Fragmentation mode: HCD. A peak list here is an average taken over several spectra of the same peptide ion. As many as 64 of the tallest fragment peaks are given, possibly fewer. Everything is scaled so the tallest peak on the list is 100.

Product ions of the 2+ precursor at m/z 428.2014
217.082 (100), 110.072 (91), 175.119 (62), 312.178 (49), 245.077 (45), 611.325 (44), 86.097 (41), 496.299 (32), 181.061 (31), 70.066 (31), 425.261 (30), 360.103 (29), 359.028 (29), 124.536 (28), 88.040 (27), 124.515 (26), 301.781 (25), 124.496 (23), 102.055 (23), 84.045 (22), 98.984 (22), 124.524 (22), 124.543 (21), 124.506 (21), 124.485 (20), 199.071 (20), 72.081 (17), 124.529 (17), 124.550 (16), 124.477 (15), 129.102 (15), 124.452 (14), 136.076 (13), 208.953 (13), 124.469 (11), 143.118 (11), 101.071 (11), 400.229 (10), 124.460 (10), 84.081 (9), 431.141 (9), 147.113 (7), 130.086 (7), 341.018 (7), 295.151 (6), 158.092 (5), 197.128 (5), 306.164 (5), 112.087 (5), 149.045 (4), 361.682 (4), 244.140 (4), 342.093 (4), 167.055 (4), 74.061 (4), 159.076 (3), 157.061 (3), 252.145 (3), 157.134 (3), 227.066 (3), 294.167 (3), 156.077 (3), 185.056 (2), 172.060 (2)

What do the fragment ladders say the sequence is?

Precursor at m/z 428.2014 and 2+, hence neutral mass 854.388 Da.

Stepping through the y ions from the C-terminus, beginning from water plus a proton (19.018):
y1 175.119: +156.101 = R
y2 312.178: +137.059 = H
y3 425.261: +113.083 = L/I
y4 496.299: +71.038 = A
y5 611.325: +115.026 = D
MH+ minus the last y ion: 244.07 = possibly D + E, or M(+15.99) + P

b fragments, read from the N-terminus, starting with one proton (1.007):
b2 245.077: +244.070 = possibly D + E, or M(+15.99) + P
b3 360.103: +115.026 = D
b4 431.141: +71.038 = A
Step from the final b ion to the whole peptide (MH+ - H2O): 406.24 = an unresolved gap

Combined: (244.070 Da)DALHR. These steps give only the mass of each gap. Read L as L or I.

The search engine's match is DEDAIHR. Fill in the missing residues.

DE weighs 244.070, for the gap of 244.070.
Peptide mass: 854.388 Da (calculated).

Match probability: 99%
Identified fragments: 175.12 = y1 +R, 312.18 = y2 +H, 425.26 = y3 +I, 496.30 = y4 +A, 611.33 = y5 +D, 306.16 = y5^2, 245.08 = b2 +DE, 360.10 = b3 +D, 431.14 = b4 +A, 158.09 = y1-NH3, 294.17 = y2-H2O, 295.15 = y2-NH3, 361.68 = y6-H2O^2, 227.07 = b2-H2O, 342.09 = b3-H2O, 88.04 = a1, 217.08 = a2, 84.05 = Imm-E-H2O, 86.10 = Imm-L/I, 102.06 = Imm-E, 110.07 = Imm-H, 112.09 = Imm-R-NH3